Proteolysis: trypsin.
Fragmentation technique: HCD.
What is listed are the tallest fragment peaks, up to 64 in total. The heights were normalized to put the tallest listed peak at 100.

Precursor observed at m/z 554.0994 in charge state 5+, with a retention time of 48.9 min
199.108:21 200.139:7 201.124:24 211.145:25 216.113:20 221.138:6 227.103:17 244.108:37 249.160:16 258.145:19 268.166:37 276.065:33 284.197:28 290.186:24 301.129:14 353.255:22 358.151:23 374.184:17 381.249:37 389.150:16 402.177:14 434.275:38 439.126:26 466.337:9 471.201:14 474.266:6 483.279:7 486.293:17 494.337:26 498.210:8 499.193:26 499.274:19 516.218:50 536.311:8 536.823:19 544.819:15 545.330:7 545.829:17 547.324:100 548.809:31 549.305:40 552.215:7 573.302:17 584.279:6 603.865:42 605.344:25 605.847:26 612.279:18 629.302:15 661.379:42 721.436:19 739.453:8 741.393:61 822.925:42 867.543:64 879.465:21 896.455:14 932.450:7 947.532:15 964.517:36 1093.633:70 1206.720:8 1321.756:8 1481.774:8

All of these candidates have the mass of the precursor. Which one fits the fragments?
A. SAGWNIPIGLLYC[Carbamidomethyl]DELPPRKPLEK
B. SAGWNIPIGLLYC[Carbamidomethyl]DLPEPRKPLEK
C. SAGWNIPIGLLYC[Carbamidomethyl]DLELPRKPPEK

Option B. Matches (b and y ions) = 16 for A, 18 for B and 15 for C.

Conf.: confident
Ions assigned: 547.324 (y9^2+); 1093.633 (y9); 867.543 (y7); 741.393 (y12^2+); 516.218 (b5); 822.925 (y13^2+); 661.379 (y11^2+); 603.865 (y10^2+); 434.275 (y7^2+); 381.249 (internal-IPIG); 244.108 (internal-GW); 268.166 (internal-PIG); 964.517 (y16^2+); 276.065 (internal-C[Carbamidomethyl]D); 284.197 (internal-IGL); 499.193 (b5-NH3); 439.126 (internal-YC[Carbamidomethyl]D); 494.337 (internal-PIGLL); 211.145 (internal-IP); 358.151 (internal-GWN); 199.108 (internal-PE-CO); 879.465 (y14^2+); 216.113 (internal-GW-CO); 721.436 (internal-PRKPLE); 258.145 (y2-H2O); 612.279 (b6-NH3); 486.293 (y4); 374.184 (a4); 227.103 (internal-PE); 389.150 (internal-C[Carbamidomethyl]DL); 629.302 (b6); 402.177 (b4); 896.455 (b9); 301.129 (internal-WN); 1206.720 (y10); 498.210 (b5-H2O); 1481.774 (y12); 1321.756 (y11); 552.215 (internal-LYC[Carbamidomethyl]D)